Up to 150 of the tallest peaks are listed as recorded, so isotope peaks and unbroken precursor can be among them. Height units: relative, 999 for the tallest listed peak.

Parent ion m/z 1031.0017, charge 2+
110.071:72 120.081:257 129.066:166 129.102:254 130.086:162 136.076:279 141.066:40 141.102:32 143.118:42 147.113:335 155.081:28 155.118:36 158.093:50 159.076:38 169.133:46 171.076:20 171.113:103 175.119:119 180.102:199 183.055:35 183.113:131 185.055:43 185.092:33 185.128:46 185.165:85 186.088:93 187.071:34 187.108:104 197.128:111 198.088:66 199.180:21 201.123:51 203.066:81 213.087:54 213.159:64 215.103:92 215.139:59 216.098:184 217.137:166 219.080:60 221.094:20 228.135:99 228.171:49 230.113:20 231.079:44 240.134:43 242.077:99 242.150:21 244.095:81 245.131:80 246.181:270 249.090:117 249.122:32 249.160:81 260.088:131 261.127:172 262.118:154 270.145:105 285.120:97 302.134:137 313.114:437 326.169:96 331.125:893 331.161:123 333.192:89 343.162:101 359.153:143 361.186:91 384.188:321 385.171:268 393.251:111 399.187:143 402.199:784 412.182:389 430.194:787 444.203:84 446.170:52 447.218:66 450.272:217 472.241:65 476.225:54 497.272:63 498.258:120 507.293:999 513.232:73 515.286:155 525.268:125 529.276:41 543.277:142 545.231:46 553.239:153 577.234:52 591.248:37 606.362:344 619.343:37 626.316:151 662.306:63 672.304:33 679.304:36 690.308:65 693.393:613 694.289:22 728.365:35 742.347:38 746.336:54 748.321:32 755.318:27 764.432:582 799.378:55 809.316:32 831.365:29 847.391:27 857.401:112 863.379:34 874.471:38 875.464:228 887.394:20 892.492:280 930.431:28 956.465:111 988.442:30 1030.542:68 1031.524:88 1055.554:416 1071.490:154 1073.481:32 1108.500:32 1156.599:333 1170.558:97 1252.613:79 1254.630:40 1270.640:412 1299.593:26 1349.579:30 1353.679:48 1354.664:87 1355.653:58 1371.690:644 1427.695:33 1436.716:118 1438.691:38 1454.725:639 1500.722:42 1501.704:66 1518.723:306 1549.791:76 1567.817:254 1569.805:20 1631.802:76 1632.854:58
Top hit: AGSDVIM[Oxidation]TNTYQASVGGFVK
Confidence in the match: confident
Lower-ranked matches: none
Mods: oxidation on M7 | Precursor error: +0.2 ppm | Explained intensity: 70% | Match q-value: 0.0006 | Precursor neutral mass: 2059.989 Da | Residues the ladder does not order: A1-G2
Annotation: imm(F) = 120.081; b2 = 129.066; y1-H2O = 129.102; y1-NH3 = 130.086; imm(Y) = 136.076; int AS-H2O = 141.066; y1 = 147.113; int AS = 159.076; int SD-H2O = 185.055; int VI-CO = 185.165; int SV = 187.108; b3-H2O = 198.088; int SD = 203.066; int VI = 213.159; int DV = 215.103; b3 = 216.098; int M[Oxidation]T-CO = 221.094; y2-H2O = 228.171; int M[Oxidation]T-H2O = 231.079; int GSD-H2O = 242.077; y2 = 246.181; int M[Oxidation]T = 249.090; int GSD = 260.088; int IM[Oxidation] = 261.127; int GGF = 262.118; int SDV = 302.134; b4-H2O = 313.114; b4 = 331.125; int GSDV = 359.153; int VGGF = 361.186; y3 = 393.251; a5 = 402.199; b5-H2O = 412.182; b5 = 430.194; y4 = 450.272; y5 = 507.293; a6 = 515.286; b6-H2O = 525.268; b6 = 543.277; y6 = 606.362; b7-CH4SO = 626.316; b7-H2O = 672.304; b7 = 690.308; y7 = 693.393; y8 = 764.432; y9-H2O = 874.471; y9-NH3 = 875.464; b9-H2O = 887.394; y9 = 892.492; b10-H2O = 988.442; y10 = 1055.554; y11 = 1156.599; y12 = 1270.640; y13-H2O = 1353.679; y13-NH3 = 1354.664; y13 = 1371.690; y14-CH4SO = 1454.725; y14-H2O = 1500.722; y14-NH3 = 1501.704; y14 = 1518.723; y15-CH4SO = 1567.817; y15 = 1631.802

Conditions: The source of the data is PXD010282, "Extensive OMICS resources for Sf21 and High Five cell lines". The study covers Spodoptera frugiperda and Trichoplusia ni. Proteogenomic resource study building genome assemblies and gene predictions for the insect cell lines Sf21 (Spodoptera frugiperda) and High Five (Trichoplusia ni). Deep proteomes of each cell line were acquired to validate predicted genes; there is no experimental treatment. Sample conditions: strain: Sf21; material: cells; extract: tryptic peptides, high pH reversed-phase prefractionated; method: MaxQuant Andromeda peak list, HCD FTMS. The digest was prepared with trypsin. Fragment peaks have been charge-reduced to 1+ wherever their charge could be determined.